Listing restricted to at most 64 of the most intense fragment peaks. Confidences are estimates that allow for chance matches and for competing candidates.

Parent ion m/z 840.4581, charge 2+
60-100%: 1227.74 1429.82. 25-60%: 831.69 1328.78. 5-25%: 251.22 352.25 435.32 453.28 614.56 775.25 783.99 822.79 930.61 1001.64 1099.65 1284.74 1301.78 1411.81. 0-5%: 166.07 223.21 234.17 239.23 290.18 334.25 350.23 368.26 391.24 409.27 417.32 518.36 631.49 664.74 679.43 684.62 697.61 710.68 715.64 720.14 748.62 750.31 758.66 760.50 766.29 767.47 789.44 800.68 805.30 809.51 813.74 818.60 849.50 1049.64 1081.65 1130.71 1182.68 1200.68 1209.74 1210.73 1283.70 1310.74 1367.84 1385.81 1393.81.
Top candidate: LHTTPEAVAELNTRK (0.99)
PTMs: none; Theoretical neutral mass: 1678.9002 Da; Error: +0.8 ppm; Backbone bonds with an ion: 12 of 14; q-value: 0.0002; Measured neutral mass: 1678.902 Da; Stretches of unproven order: N12-R14
Ion assignments: y11 = 1227.74; y13 = 1429.82; y12 = 1328.78; p-H2O++ = 831.69; b2 = 251.22; y13-H2O = 1411.81; y14++ = 783.99; y14-H2O++ = 775.25; b3 = 352.25; b4-H2O = 435.32; y9 = 1001.64; y8 = 930.61; b4 = 453.28; y11-NH3 = 1210.73; b2-NH3 = 234.17; y10 = 1130.71; y5 = 631.49; y13++ = 715.64; b14++ = 767.47; a2 = 223.21; y6 = 760.50; y12-H2O = 1310.74; b3-H2O = 334.25; b8 = 849.50; y11-H2O = 1209.74; y4 = 518.36; b6 = 679.43

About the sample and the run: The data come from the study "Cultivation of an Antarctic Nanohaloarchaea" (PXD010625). Sample details: run type: fraction series; organism: Candidatus Nanohaloarchaeum antarcticus with Halorubrum lacusprofundi (enrichment co-culture); material: cells (whole cell protein extract); extract: SDS-PAGE gel slice, in-gel trypsin digest; fraction: gel slice below 52 kDa. Protein cleavage by trypsin. Data were collected on Orbitrap Fusion Lumos. MS2 resolution: low (0.5 m/z tolerance).